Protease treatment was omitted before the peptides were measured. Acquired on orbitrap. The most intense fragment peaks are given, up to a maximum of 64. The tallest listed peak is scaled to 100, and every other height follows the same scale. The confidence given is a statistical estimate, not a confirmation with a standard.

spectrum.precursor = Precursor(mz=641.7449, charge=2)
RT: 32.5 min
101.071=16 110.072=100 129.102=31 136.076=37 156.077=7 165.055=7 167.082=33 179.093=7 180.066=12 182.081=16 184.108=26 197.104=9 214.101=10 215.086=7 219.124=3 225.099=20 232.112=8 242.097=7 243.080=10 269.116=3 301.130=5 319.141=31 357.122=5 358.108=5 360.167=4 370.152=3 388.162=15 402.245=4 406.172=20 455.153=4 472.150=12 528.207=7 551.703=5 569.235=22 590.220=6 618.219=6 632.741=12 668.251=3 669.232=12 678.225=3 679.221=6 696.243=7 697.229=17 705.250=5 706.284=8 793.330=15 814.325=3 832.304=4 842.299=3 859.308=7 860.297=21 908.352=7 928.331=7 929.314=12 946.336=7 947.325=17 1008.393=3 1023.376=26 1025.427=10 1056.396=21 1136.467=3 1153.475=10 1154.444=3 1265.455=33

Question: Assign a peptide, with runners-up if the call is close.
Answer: {"QMDDSHYSHY": "very high"}

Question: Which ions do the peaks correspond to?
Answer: 110.07 [immonium H], 136.08 [immonium Y], 319.14 [y2], 1023.38 [y8], 569.24 [y4], 860.30 [b7-NH3], 406.17 [y3], 225.10 [internal SH], 947.33 [b8-NH3], 697.23 [b6-NH3], 182.08 [y1], 101.07 [a1], 388.16 [y3-H2O], 793.33 [y6], 472.15 [b4-H2O], 632.74 [precursor-H2O++], 243.08 [b2-NH3], 197.10 [internal SH-CO], 232.11 [a2], 706.28 [y5], 242.10 [b2-H2O], 908.35 [y7], 946.34 [b8-H2O], 859.31 [b7-H2O], 696.24 [b6-H2O], 357.12 [b3-H2O], 301.13 [y2-H2O], 358.11 [b3-NH3], 455.15 [internal DDSH]

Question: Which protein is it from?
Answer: Dedicator of cytokinesis protein 5 (DOCK5, Q9H7D0), residues 963 to 972.

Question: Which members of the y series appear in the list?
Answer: y1, y2, y3, y4, y5, y6, y7 and y8.